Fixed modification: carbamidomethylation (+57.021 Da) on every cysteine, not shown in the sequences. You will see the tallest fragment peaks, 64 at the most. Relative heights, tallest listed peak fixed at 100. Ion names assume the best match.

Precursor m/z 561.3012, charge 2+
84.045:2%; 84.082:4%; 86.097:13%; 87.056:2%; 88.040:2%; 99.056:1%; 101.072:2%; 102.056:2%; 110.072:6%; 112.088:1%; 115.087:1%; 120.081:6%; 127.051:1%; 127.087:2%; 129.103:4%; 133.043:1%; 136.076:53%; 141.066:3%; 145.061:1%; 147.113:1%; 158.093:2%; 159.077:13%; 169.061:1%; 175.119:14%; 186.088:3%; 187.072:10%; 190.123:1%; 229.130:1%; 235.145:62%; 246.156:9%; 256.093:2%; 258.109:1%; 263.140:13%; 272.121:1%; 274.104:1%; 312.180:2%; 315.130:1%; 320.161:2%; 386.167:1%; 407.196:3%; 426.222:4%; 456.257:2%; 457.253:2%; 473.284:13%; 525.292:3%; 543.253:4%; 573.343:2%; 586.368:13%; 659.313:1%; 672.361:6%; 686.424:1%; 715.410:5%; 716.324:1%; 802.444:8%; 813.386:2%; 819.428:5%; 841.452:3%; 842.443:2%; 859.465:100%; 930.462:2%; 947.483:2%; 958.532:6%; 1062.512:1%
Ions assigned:
175.12 → y1
473.28 → y4
586.37 → y5
715.41 → y6
802.44 → y7
859.47 → y8
958.53 → y9
263.14 → b2
320.16 → b3
407.20 → b4
947.48 → b9
158.09 → y1-NH3
456.26 → y4-NH3
841.45 → y8-H2O
842.44 → y8-NH3
930.46 → b9-NH3
235.15 → a2
127.05 → internal GS-H2O
145.06 → internal GS
186.09 → internal GQ
256.09 → internal GSE-H2O
274.10 → internal GSE
84.05 → imm(E-H2O)
86.10 → imm(L/I)
101.07 → imm(Q)
102.06 → imm(E)
112.09 → imm(R-NH3)
136.08 → imm(Y)
Putative peptide: YVGSEIGQLR
How sure: 99%
Other possibilities: none close
Chemical formula: C49H80N14O16; Precursor mass error: +0.2 ppm; Observed mass: 1120.588 Da; Peptide ends: one end was not made by the enzyme

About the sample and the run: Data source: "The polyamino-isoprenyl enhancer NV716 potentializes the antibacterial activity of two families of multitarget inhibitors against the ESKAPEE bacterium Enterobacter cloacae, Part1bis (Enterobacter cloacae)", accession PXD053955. The sample under study is from Enterobacter cloacae. Sample details: strain: ATCC 23355; material: cell lysate; extract: streptavidin enrichment of click-labelled proteins. Peptides were produced with trypsin as the protease. MS used: Q Exactive Plus. Multiply charged fragments may be listed at their singly charged m/z, since the data were charge-deconvoluted.